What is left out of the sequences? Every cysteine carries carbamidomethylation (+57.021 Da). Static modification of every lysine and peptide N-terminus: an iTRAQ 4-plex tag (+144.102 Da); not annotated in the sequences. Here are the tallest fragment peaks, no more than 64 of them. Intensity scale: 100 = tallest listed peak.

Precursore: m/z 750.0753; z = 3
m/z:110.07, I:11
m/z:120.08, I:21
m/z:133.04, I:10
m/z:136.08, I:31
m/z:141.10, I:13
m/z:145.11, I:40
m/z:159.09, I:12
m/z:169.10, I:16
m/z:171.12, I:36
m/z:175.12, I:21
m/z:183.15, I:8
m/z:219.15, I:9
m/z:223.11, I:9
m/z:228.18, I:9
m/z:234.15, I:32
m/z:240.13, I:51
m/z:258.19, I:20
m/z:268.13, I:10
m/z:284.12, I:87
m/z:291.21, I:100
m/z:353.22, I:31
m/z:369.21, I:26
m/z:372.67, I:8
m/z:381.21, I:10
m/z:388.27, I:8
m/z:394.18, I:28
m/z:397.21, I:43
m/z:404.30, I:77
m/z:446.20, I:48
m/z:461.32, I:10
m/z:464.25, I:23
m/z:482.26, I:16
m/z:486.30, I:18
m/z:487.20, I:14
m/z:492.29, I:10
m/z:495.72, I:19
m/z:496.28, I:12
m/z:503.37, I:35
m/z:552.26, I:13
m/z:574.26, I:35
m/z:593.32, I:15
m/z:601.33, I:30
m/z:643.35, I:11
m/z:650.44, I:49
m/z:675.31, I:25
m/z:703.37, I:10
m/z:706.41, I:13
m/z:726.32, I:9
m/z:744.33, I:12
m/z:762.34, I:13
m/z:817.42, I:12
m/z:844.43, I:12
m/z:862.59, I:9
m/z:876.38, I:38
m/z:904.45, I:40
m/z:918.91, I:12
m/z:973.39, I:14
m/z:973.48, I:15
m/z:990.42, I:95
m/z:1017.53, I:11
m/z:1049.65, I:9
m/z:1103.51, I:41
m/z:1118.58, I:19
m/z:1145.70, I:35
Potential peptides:
  EGDQTSNNIPADIVFVLK (prob. 99%)
Chemical formula: C94[13C]6H162N24[15N]2O32
Calculated mass: 2247.1990 Da
Intensity explained: 54%
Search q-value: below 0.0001
Protein: DnaJ homolog subfamily B member 1 (Dnajb1, Q9QYJ3)
Position in protein: 223-240
Precursor neutral mass: 2247.204 Da
Interpreted peaks: y1 at 291.21, b8 at 990.42, int(PAD) at 284.12, y2 at 404.30, y4 at 650.44, b3 at 446.20, int(IPAD) at 397.21, b9 at 1103.51, whole tag at 145.11, b7 at 876.38, y3 at 503.37, b4 at 574.26, y9 at 1145.70, b5 at 675.31, F immonium at 120.08, int(PA) at 169.10, int(PA-CO) at 141.10, b6 at 762.34, b6-H2O at 744.33, int(PADIV) at 496.28, int(PADIVF) at 643.35, y6 at 862.59

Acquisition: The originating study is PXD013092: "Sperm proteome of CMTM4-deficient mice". The sample was prepared from Mus musculus. Sample conditions: material: sperm; itraq mix: Cmtm4 knockout and wild type. Digested with trypsin. The mass spectrometer was Q Exactive.